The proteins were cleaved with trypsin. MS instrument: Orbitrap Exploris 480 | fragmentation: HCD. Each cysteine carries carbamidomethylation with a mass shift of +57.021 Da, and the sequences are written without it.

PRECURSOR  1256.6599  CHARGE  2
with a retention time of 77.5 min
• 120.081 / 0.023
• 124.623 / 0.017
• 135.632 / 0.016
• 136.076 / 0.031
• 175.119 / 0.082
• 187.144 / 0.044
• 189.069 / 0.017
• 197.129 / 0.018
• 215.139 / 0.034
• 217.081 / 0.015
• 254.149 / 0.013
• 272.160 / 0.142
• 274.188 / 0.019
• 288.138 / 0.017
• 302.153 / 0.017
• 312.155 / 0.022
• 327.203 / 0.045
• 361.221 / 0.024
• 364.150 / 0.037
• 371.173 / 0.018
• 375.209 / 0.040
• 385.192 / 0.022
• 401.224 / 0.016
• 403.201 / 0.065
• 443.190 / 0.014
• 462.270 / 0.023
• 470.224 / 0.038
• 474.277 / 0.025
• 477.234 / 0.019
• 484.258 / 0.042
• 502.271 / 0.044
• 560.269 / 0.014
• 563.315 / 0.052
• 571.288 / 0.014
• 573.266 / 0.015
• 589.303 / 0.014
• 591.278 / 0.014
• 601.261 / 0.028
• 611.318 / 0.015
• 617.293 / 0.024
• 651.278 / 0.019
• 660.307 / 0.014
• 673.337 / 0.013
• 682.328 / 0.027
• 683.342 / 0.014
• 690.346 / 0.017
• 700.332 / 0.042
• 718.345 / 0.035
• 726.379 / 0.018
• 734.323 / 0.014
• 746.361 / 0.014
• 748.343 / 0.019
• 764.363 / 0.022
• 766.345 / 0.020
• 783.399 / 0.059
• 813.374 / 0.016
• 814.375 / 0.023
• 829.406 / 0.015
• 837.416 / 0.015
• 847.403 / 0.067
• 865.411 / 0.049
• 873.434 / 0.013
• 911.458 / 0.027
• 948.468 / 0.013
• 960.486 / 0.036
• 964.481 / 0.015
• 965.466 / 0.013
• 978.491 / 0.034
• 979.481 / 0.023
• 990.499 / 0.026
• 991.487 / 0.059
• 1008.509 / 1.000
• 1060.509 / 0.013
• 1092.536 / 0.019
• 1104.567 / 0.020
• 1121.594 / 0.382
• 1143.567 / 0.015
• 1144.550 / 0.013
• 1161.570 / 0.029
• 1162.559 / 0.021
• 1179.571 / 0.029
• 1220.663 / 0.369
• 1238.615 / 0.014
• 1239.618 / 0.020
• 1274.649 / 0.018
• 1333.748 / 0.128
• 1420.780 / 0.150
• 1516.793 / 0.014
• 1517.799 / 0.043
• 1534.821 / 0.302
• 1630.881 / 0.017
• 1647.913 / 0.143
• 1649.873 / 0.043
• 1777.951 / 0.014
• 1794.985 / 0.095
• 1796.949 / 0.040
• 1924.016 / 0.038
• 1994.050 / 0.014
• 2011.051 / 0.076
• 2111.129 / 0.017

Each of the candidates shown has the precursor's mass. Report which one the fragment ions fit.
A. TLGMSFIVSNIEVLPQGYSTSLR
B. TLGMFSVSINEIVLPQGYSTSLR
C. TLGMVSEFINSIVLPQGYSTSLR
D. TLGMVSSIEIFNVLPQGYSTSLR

C, i.e. TLGMVSEFINSIVLPQGYSTSLR. Ion types: b and y; matched: 11 for A, 13 for B, 25 for C and 15 for D.

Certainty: secure, 99%
Fragment ions: 120.081 is imm. F | 136.076 is imm. Y | 175.119 is y1 | 187.144 is a2 | 189.069 is internal-GM | 197.129 is b2-H2O | 215.139 is b2 | 217.081 is internal-SE | 254.149 is b3-H2O | 272.160 is b3 | 288.138 is internal-GMV | 302.153 is internal-LGM | 364.150 is internal-SEF | 375.209 is a4 | 385.192 is b4-H2O | 401.224 is internal-LGMV | 403.201 is b4 | 474.277 is a5 | 477.234 is internal-SEFI | 484.258 is b5-H2O | 502.271 is b5 | 563.315 is y5 | 571.288 is b6-H2O | 589.303 is b6 | 690.346 is a7 | 700.332 is b7-H2O | 718.345 is b7 | 726.379 is y6 | 783.399 is y7 | 837.416 is a8 | 847.403 is b8-H2O | 865.411 is b8 | 911.458 is y8 | 960.486 is b9-H2O | 978.491 is b9 | 990.499 is y9-H2O | 991.487 is y9-NH3 | 1008.509 is y9 | 1092.536 is b10 | 1104.567 is y10-NH3 | 1121.594 is y10 | 1161.570 is b11-H2O | 1179.571 is b11 | 1220.663 is y11 | 1274.649 is b12-H2O | 1333.748 is y12 | 1420.780 is y13 | 1517.799 is y14-NH3 | 1534.821 is y14 | 1630.881 is y15-NH3 | 1647.913 is y15 | 1777.951 is y16-NH3 | 1794.985 is y16 | 1924.016 is y17 | 2011.051 is y18